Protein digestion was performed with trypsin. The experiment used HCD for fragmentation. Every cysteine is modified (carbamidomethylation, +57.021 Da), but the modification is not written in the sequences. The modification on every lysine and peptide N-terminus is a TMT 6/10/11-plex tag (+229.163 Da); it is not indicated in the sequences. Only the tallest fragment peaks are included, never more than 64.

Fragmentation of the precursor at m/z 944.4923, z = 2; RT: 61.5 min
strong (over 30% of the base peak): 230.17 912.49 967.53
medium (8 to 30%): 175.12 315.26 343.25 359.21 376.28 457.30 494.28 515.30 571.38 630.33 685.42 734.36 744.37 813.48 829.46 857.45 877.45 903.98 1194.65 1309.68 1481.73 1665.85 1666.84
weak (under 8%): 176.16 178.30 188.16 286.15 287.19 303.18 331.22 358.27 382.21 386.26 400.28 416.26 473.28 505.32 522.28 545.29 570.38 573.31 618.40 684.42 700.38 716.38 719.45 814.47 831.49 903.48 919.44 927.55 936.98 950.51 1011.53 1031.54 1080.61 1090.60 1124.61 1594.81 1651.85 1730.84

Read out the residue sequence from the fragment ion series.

Precursor m/z 944.4923 at 2+ works out to 1886.970 Da neutral mass.

Reading from the C-terminal end, the y series starts at water plus a proton (19.018):
y1 175.12: +156.10 = R
y2 303.18: +128.06 = Q
y3 416.26: +113.08 = L/I
y(n) 877.45: +461.19 = a gap, not read here
y(n) 1031.54: +154.09 = possibly G + P (order not shown)
MH+ - last y ion: 856.44 = a gap, not read here

b ions in order from the N-terminus, measured from a proton (1.007):
b1 343.25: +342.24 = L/I with the terminal +229.16
b2 400.28: +57.03 = G
b3 515.30: +115.02 = D
b4 630.33: +115.03 = D
b5 744.37: +114.04 = N
b6 857.45: +113.08 = L/I
b8 1011.53: +154.08 = possibly G + P (order not shown)
b9 1124.61: +113.08 = L/I

Between the cleavages of b 1124.61 and y 416.26, by the precursor mass: 348.11 = a gap, not read here

Together the steps give LGDDNL(154.08 Da)L(348.11 Da)LQR, with each open stretch written as its mass. I and L are not distinguished.

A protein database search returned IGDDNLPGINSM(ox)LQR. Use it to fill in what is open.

- PG: calculated 154.074, observed 154.08
- NSM(ox): calculated 348.110, observed 348.11
Its calculated mass is 1886.972 Da, and the precursor gives 1886.970.

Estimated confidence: confident
What each peak is: 175.12 is y_1, 303.18 is y_2, 416.26 is y_3, 877.45 is y_7, 1031.54 is y_9, 343.25 is b_1, 400.28 is b_2, 515.30 is b_3, 630.33 is b_4, 744.37 is b_5, 857.45 is b_6, 1011.53 is b_8, 1124.61 is b_9, 286.15 is y_2-17, 967.53 is y_9-64, 1194.65 is y_11-64, 1309.68 is y_12-64, 1481.73 is y_14-64, 315.26 is a_1, 716.38 is a_5, 829.46 is a_6, 912.49 is prec-64^2+, 382.21 is NLPG internal, 230.17 is cleaved tag